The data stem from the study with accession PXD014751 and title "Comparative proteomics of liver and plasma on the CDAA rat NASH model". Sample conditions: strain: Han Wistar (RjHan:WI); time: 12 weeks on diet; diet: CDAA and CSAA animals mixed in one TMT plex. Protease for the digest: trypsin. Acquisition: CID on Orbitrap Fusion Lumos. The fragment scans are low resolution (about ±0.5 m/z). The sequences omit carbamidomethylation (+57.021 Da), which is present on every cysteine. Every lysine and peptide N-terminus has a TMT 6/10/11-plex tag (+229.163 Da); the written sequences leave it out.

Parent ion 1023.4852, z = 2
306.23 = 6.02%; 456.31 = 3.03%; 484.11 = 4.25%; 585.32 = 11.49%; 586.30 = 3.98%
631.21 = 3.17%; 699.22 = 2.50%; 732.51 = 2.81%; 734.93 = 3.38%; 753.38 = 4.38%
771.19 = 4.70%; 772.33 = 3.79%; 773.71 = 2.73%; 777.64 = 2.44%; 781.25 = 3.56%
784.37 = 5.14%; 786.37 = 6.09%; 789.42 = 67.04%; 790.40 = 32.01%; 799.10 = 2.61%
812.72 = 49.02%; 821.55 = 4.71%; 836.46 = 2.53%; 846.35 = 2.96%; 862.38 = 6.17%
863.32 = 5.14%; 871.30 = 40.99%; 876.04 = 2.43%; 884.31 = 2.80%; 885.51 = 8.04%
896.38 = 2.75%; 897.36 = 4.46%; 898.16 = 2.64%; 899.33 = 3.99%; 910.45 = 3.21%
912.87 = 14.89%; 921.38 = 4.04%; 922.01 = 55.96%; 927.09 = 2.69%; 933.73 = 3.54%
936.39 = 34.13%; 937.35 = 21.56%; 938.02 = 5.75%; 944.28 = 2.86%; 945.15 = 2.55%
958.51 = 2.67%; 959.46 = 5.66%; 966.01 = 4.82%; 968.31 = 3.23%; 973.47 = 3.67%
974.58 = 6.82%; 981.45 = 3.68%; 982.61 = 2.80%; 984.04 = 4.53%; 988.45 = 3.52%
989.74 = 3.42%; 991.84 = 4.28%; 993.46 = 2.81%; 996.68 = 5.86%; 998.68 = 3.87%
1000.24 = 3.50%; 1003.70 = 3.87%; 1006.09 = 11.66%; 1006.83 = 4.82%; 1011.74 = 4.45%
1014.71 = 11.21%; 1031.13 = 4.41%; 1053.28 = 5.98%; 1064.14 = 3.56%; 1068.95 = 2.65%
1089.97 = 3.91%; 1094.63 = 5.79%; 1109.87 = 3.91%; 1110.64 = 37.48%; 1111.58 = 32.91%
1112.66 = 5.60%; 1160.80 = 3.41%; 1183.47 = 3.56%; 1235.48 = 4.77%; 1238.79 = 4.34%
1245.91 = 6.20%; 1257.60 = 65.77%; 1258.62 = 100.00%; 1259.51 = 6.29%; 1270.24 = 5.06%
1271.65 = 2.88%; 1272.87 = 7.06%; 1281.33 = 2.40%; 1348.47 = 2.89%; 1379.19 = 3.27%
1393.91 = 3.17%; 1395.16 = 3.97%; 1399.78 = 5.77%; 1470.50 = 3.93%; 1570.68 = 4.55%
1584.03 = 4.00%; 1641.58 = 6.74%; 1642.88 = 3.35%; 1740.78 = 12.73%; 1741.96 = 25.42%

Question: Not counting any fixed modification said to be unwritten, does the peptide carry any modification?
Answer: No, none to report.

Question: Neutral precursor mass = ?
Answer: 2044.956 Da; that is (m/z − 1.00728) times 2.

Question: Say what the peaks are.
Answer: 306.23 y2, 789.42 y7, 936.39 y8, 781.25 b4, 896.38 b5, 1110.64 b7, 1257.60 b8, 1570.68 b11, 1740.78 b13, 993.46 b6-H2O, 753.38 a4, 1014.71 precursor-H2O++, 790.40 y7 isotope, 937.35 y8 isotope, 1111.58 b7 isotope

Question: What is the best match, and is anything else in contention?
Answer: EFFQDDVFPDTAVTW [99%]

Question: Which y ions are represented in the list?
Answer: y2, y7 and y8.

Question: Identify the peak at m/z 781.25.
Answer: Assignment for m/z 781.25: b4, i.e. the first 4 residues (EFFQ), charge 1+.

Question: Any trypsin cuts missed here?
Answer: Zero missed sites.

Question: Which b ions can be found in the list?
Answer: b4, b5, b7, b8, b11 and b13.